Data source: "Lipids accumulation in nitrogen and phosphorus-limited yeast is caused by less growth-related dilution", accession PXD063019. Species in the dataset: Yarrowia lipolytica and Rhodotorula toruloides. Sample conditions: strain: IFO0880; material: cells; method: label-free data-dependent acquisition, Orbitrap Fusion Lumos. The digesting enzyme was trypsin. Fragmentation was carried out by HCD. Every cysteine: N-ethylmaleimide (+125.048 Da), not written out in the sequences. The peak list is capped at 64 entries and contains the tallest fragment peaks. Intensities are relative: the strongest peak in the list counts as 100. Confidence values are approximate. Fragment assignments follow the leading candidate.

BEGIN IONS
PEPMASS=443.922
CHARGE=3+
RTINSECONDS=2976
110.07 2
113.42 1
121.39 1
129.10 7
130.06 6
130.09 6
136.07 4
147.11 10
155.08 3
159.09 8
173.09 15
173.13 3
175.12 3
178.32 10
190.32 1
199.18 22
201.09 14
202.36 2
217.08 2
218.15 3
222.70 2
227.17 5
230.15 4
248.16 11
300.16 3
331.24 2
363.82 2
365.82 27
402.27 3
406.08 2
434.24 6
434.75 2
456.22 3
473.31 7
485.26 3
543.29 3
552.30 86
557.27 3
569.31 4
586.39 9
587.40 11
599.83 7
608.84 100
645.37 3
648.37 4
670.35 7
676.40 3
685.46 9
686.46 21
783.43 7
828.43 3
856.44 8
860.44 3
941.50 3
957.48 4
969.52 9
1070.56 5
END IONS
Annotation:
147.11: y1
248.16: y2
434.24: y3
648.37: y5
860.44: y7
552.30: y9^2
608.84: y10^2
227.17: b2
783.43: b7
129.10: y1-H2O
130.09: y1-NH3
230.15: y2-H2O
543.29: y9-H2O^2
599.83: y10-H2O^2
199.18: a2
217.08: int DT
456.22: int SRPD
159.09: imm W
Rank 1: ILSRPDTLWTK
How sure: 0.99
Mods: none
Elemental formula: C61H100N16O17
Matched intensity: 57%
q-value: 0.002
Precursor neutral mass: 1328.744 Da